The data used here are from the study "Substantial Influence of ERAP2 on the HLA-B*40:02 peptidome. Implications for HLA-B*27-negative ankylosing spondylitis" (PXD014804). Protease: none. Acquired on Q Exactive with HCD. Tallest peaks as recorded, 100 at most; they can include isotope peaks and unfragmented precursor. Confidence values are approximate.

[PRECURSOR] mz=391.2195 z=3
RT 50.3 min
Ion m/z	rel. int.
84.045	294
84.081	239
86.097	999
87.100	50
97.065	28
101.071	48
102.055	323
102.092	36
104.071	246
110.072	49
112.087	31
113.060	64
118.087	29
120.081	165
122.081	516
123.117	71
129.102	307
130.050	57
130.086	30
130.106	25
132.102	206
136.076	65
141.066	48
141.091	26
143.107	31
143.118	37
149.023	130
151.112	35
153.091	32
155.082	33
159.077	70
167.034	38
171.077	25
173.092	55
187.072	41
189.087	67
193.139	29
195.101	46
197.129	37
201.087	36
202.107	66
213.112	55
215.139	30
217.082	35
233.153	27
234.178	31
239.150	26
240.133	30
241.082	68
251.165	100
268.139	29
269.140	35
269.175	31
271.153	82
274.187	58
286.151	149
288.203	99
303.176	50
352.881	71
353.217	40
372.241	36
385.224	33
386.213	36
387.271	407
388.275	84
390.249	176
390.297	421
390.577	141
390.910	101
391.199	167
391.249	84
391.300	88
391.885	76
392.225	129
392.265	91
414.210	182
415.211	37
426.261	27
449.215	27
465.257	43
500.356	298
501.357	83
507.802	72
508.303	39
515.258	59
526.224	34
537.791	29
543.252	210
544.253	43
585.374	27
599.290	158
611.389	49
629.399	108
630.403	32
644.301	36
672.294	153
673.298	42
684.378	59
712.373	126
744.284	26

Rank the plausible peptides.
REQEEIVRL
Confidence: confident

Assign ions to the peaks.
132.102 = y1, 288.203 = y2, 387.271 = y3, 500.356 = y4, 629.399 = y5, 286.151 = b2, 414.210 = b3, 543.252 = b4, 672.294 = b5, 611.389 = y5-H2O, 268.139 = b2-H2O, 526.224 = b4-NH3, 386.213 = a3, 515.258 = a4, 644.301 = a5, 84.045 = immonium E-H2O, 86.097 = immonium L/I, 101.071 = immonium Q, 102.055 = immonium E, 112.087 = immonium R-NH3, 87.100 = immonium L/I 13C, 388.275 = y3 13C, 415.211 = b3 13C, 501.357 = y4 13C, 544.253 = b4 13C, 630.403 = y5 13C, 673.298 = b5 13C

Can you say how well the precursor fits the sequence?
Expected m/z 391.2192; deviation +0.8 ppm.

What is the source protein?
Intersectin-2 (ITSN2, Q9NZM3), residues 476 to 484.

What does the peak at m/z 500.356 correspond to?
Peak at m/z 500.356, assigned y4: the last 4 residues (IVRL), charge 1+.